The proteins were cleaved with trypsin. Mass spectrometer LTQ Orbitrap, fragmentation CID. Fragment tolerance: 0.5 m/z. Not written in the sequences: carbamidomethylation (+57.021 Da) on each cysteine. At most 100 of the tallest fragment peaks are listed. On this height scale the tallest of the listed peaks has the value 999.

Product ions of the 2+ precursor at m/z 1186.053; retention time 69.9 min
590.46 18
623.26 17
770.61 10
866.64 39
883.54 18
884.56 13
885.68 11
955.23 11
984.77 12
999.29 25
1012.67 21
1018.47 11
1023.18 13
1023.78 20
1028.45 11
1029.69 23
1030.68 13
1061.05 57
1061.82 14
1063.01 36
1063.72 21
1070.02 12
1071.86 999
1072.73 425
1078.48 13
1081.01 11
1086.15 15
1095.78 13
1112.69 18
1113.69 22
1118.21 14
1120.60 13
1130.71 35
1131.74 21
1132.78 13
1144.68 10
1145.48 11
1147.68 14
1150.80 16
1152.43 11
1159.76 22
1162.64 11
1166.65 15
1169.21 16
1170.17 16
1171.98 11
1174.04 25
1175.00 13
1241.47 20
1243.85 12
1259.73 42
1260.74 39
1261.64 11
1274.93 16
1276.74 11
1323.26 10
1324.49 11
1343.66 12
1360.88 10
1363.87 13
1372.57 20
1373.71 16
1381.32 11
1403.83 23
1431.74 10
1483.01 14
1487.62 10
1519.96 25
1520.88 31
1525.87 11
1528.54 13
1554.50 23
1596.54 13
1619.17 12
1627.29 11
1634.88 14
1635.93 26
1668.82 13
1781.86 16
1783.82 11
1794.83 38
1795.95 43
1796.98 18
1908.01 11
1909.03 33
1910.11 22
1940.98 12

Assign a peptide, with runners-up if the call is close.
{"NDPHLCDFIETYYLSEQVK": "near certain, 99%"}

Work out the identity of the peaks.
866.64,y7
1012.67,y8-NH3
1029.69,y8
1030.68,y8 iso1
1071.86,y17 2+
1113.69,y9-NH3
1130.71,y9
1131.74,y9 iso1
1241.47,b10
1259.73,y10
1260.74,y10 iso1
1519.96,y12
1794.83,y14
1795.95,y14 iso1